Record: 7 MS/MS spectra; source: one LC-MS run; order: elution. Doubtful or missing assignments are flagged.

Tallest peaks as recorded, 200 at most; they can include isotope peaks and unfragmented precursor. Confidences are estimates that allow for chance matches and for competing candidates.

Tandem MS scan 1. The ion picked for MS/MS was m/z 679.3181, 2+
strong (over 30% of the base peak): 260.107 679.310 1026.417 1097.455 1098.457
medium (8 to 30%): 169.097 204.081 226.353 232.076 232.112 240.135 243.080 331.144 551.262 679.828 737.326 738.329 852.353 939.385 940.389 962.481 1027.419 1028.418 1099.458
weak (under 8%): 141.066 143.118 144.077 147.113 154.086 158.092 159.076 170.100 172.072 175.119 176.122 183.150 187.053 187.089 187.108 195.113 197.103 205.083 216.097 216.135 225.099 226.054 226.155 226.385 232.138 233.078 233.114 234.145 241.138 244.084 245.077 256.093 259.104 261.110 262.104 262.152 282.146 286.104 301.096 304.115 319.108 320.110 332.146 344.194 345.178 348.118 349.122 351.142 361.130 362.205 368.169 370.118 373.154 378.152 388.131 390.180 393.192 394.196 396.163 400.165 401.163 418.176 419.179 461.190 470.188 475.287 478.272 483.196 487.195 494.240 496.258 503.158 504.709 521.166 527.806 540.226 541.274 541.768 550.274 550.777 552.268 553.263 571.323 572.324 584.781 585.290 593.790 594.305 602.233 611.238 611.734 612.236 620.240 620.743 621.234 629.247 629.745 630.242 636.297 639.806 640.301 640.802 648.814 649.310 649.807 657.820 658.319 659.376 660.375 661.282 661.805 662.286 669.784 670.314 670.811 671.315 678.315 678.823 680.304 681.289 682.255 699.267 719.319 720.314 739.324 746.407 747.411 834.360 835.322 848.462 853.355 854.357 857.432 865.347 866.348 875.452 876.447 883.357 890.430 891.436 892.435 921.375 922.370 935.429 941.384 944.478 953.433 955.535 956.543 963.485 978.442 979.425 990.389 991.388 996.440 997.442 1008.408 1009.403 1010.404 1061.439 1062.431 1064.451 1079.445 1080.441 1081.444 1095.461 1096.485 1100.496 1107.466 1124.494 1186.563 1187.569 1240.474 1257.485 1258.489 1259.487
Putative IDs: {"(carb)-QSHSESPSLQSK": "possible"}
Precursor neutral mass: 1356.622 Da
Labelled peaks: 144.08: a1; 147.11: y1; 172.07: b1; 216.14: y2-H2O; 234.15: y2; 259.10: b2; 344.19: y3-H2O; 345.18: y3-NH3; 362.21: y3; 368.17: a3; 378.15: b3-H2O; 396.16: b3; 475.29: y4; 483.20: b4; 541.27: y10-H2O++; 550.27: y10++; 550.78: y10++ iso1; 584.78: y11-H2O++; 593.79: y11++; 612.24: b5; 659.38: y6; 660.38: y6 iso1; 670.31: precursor-H2O++; 670.81: precursor-NH3++; 671.32: precursor-NH3++ iso1; 699.27: b6; 746.41: y7; 747.41: y7 iso1; 857.43: y8-H2O; 865.35: b8-H2O; 866.35: b8-H2O iso1; 875.45: y8; 876.45: y8 iso1; 883.36: b8; 944.48: y9-H2O; 962.48: y9; 963.49: y9 iso1; 996.44: b9; 997.44: b9 iso1; 1107.47: b10-NH3; 1124.49: b10; 1186.56: y11; 1187.57: y11 iso1

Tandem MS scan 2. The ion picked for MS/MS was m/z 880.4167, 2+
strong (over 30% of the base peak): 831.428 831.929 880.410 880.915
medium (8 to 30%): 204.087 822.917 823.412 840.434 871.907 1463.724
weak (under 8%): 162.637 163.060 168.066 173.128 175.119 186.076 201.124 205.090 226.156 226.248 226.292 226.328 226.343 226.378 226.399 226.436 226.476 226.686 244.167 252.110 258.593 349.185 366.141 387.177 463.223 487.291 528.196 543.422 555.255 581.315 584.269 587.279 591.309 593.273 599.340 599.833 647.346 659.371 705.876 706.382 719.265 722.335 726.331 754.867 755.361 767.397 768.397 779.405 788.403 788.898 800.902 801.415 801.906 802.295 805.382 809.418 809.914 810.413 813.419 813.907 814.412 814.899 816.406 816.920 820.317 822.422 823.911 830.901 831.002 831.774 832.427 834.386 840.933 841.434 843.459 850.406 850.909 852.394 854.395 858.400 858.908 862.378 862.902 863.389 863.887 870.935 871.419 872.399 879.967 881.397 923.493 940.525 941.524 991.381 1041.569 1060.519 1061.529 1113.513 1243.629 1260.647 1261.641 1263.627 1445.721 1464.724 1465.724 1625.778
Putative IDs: {"NHSGS(ph)RTPPVALNSSR": "unlikely", "NHS(ph)GSRTPPVALNSSR": "unlikely", "NHSGSRT(ph)PPVALNSSR": "unlikely"}
The peaks do not settle the modification site.
Precursor neutral mass: 1758.819 Da
Labelled peaks, taking the likeliest candidate: 175.12: y1; 252.11: b2; 349.19: y3; 463.22: y4; 599.34: y11++; 647.35: y6; 705.88: y14-H3PO4++; 706.38: y14-H3PO4++ iso1; 719.27: b6; 722.34: b7-H3PO4; 754.87: y14++; 802.30: b7-H2O; 820.32: b7; 831.43: precursor-H3PO4++; 831.93: precursor-H3PO4++ iso1; 832.43: precursor-H3PO4++ iso2; 843.46: y8; 871.42: precursor-H2O++; 871.91: precursor-NH3++; 880.41: precursor++; 880.92: precursor++ iso1; 923.49: y9-NH3; 940.53: y9; 941.52: y9 iso1; 1041.57: y10

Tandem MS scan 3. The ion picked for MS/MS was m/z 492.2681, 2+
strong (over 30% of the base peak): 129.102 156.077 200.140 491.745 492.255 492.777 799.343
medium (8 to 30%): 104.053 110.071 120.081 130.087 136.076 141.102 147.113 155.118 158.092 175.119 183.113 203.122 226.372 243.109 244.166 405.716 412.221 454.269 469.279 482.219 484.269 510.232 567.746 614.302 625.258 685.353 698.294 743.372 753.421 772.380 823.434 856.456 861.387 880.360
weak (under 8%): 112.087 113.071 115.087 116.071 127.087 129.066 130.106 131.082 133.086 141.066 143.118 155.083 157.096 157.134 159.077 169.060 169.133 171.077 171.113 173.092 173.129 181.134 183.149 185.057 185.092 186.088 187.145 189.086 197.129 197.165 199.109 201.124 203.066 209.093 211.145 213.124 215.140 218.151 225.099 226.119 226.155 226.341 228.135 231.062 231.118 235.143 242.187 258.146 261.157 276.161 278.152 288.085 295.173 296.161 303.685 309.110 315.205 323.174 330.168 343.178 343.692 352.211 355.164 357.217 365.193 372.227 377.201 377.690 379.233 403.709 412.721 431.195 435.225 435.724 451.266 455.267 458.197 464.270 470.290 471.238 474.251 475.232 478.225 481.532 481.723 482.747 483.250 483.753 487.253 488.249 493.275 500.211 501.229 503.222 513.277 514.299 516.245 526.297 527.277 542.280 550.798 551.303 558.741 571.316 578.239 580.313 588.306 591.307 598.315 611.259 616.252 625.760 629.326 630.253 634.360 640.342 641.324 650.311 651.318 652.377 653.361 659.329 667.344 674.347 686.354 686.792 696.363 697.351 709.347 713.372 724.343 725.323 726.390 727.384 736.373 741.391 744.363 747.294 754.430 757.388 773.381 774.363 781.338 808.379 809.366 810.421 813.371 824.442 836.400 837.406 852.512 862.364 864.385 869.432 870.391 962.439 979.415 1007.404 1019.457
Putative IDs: {"LPSPTPENK at M+1": "possible"}
Precursor neutral mass: 982.522 Da (M+1 peak)
Labelled peaks: 129.10: y1-H2O; 130.09: y1-NH3; 130.11: y1-H2O iso1; 147.11: y1; 183.15: a2; 211.15: b2; 261.16: y2; 343.18: y6++; 377.69: y7-H2O++; 435.23: y8++; 435.72: y8++ iso1; 483.25: precursor-NH3++; 483.75: precursor-NH3++ iso1; 487.25: y4; 588.31: y5; 667.34: y6-H2O; 685.35: y6; 686.35: y6 iso1; 772.38: y7; 773.38: y7 iso1; 836.40: b8; 837.41: b8 iso1; 869.43: y8

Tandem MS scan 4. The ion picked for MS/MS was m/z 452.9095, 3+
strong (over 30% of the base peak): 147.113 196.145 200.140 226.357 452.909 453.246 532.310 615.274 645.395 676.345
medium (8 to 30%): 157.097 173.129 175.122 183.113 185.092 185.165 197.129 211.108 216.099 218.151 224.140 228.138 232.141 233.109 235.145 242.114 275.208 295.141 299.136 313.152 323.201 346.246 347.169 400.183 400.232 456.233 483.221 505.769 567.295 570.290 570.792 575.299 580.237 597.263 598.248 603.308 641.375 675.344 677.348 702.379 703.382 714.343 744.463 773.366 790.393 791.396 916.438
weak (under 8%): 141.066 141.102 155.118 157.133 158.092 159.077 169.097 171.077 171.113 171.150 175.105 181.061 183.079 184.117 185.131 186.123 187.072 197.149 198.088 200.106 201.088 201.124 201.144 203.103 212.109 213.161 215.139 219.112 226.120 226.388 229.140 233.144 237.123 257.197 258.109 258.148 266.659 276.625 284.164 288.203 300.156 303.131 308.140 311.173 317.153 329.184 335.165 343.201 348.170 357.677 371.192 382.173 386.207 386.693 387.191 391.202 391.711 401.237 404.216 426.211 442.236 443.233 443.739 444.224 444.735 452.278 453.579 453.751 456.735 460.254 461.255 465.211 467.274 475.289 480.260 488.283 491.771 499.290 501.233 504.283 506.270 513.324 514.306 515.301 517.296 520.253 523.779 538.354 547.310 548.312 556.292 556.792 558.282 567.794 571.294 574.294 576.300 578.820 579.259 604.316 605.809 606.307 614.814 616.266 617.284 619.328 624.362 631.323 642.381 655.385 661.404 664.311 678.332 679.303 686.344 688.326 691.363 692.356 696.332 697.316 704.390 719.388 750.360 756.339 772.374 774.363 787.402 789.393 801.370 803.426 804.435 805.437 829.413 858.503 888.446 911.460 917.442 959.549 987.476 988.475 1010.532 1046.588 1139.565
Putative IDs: unknown
Precursor neutral mass: 1355.707 Da

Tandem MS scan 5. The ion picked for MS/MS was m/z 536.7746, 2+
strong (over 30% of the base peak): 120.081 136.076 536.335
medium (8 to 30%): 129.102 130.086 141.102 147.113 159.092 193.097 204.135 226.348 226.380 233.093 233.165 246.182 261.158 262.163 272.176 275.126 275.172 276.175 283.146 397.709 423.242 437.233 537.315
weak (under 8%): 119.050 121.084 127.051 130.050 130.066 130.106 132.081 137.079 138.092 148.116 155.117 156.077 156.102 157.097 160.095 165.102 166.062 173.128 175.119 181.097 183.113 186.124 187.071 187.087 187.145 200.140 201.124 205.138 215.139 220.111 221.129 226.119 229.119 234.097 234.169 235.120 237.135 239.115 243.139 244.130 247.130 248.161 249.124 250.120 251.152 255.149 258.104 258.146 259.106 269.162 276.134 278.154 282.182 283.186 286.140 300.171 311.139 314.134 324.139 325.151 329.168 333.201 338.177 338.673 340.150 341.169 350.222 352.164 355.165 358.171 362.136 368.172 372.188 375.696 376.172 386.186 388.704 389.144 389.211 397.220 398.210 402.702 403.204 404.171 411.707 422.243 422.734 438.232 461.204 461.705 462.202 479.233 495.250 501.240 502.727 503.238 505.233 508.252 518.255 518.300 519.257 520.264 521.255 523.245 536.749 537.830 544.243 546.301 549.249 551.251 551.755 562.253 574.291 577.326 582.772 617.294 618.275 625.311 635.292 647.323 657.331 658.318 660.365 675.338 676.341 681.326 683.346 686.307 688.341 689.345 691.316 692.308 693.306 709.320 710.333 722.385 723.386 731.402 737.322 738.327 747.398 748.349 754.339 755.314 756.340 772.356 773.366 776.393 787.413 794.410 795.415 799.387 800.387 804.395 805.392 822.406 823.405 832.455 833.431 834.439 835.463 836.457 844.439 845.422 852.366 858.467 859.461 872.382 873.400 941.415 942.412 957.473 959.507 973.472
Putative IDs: {"VGEVYQQLH": "likely", "VDALDHFQK": "unlikely"}
Another sequence also explains some of the peaks.
Precursor neutral mass: 1071.535 Da
Labelled peaks, taking the likeliest candidate: 129.10: a2; 136.08: imm Y; 137.08: imm Y iso1; 156.08: y1; 157.10: b2; 251.15: y2-H2O; 258.15: a3; 269.16: y2; 286.14: b3; 397.22: y3; 508.25: y4-NH3; 519.26: internal VYQQ; 520.26: internal VYQQ iso1; 658.32: b6-H2O; 688.34: y5; 689.35: y5 iso1; 776.39: a7; 787.41: y6; 804.40: b7; 805.39: b7 iso1; 973.47: y8

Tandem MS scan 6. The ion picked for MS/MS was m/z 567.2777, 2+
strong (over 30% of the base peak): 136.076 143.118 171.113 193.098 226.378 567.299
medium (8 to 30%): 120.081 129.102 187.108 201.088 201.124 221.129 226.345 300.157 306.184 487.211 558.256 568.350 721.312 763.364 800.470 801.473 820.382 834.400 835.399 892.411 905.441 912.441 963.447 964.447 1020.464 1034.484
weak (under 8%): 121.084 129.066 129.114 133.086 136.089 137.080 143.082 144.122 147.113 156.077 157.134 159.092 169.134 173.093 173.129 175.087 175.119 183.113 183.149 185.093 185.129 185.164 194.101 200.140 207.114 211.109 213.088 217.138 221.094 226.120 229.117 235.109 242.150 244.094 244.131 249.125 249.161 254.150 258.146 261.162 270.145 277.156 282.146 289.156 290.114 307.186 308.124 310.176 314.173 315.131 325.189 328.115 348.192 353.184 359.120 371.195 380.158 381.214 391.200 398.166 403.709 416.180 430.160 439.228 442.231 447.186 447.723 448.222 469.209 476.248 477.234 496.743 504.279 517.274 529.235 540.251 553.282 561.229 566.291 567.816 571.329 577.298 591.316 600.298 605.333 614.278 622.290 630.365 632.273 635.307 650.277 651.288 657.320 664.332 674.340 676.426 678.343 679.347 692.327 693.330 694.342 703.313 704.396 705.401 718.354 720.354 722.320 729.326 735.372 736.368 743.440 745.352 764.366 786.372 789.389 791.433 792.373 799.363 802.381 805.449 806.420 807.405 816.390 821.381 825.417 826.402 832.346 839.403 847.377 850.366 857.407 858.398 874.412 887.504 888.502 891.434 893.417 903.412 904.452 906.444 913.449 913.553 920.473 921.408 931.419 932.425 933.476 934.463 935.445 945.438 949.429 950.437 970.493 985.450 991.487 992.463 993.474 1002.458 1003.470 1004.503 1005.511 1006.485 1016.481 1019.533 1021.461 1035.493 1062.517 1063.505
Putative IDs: {"YLAEVAAGDD(-h2o)K": "unlikely"}
Precursor neutral mass: 1132.541 Da
Labelled peaks: 129.10: y1-H2O; 136.08: imm Y; 137.08: imm Y iso1; 147.11: y1; 226.12: y2-H2O; 235.11: y5-H2O++; 244.13: y2; 249.16: a2; 277.16: b2; 348.19: b3; 398.17: y4-H2O; 416.18: y4; 469.21: y5-H2O; 477.23: b4; 558.26: y6; 657.32: y7; 786.37: y8; 857.41: y9; 970.49: y10

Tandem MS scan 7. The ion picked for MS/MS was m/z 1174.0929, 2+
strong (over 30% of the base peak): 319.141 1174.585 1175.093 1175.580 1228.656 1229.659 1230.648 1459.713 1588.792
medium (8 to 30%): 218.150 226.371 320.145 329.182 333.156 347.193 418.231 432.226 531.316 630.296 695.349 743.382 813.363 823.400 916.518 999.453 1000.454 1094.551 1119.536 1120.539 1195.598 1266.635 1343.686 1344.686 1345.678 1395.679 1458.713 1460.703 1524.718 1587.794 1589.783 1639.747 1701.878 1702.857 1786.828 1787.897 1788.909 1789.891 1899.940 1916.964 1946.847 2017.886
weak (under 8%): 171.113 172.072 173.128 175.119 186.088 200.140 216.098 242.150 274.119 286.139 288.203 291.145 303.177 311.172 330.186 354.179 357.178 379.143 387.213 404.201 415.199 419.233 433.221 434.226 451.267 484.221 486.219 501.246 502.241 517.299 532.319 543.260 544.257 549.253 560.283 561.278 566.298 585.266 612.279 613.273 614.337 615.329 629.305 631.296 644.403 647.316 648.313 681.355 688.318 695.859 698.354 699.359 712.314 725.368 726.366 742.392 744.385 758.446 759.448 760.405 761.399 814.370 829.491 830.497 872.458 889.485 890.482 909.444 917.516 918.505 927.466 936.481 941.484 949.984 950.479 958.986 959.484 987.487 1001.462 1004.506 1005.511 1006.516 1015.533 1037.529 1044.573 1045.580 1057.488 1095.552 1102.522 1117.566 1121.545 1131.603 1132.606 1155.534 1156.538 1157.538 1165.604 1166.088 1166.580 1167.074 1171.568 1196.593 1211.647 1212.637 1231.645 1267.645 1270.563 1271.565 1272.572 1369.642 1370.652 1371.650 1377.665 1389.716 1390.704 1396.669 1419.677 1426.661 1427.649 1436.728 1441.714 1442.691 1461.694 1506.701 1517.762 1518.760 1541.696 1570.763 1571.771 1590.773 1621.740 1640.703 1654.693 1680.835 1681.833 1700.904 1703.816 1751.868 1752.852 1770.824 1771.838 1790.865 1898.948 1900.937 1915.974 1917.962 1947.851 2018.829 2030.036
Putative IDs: unknown
Precursor neutral mass: 2346.171 Da

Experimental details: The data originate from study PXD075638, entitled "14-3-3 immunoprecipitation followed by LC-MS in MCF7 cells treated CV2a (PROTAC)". Organism: Homo sapiens. Conditions of this sample: strain: MCF7; material: cells; extract: pan-14-3-3 immunoprecipitation. The peptides come from proteins digested with trypsin. Instrument and fragmentation method: Orbitrap Exploris 480, HCD.